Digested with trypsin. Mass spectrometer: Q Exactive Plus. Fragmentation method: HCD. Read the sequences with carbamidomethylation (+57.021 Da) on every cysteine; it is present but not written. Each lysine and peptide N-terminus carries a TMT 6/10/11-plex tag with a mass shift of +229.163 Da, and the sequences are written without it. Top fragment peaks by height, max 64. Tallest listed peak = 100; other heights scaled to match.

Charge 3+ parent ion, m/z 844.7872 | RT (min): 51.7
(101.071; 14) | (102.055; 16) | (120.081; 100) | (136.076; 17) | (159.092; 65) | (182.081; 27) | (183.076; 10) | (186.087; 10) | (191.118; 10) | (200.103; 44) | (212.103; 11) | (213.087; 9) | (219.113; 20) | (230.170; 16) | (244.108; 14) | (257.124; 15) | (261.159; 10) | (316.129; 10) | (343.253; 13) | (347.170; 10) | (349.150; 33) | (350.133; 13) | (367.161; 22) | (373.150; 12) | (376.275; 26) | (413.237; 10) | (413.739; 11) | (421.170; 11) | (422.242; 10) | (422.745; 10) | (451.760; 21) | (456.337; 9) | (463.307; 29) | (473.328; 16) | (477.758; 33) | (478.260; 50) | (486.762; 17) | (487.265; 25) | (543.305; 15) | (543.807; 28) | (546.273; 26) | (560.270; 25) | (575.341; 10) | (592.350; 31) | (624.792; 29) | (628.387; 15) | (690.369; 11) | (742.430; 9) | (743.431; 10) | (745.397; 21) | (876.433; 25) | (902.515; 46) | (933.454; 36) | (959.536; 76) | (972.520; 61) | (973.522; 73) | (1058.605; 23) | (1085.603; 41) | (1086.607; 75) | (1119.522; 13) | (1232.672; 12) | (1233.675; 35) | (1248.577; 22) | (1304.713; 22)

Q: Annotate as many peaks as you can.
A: y1 +K 376.275, y2 +S 463.307, y3 +E 592.350, y6 +PNV 902.515, y6 2+ 451.760, y7 +G 959.536, y8 +V 1058.605, b3 +M[+15.9949]VV 575.341, b4 +D 690.369, b6 +GE 876.433, b7 +G 933.454, b9 +WE 1248.577, int EGW 373.150, imm(E) 102.055, imm(W) 159.092, tag ion 230.170

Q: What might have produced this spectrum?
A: M[+15.9949]VVDGEGWEILVGPNVESK
Probability correct: 0.99

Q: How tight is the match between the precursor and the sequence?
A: The expected m/z is 844.7855, making the error +2.0 ppm.

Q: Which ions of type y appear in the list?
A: y1, y2, y3, y6, y7 and y8.

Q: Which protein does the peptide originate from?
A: Ribonuclease J (rnj, A0ABX6NHR6), residues 471 to 489.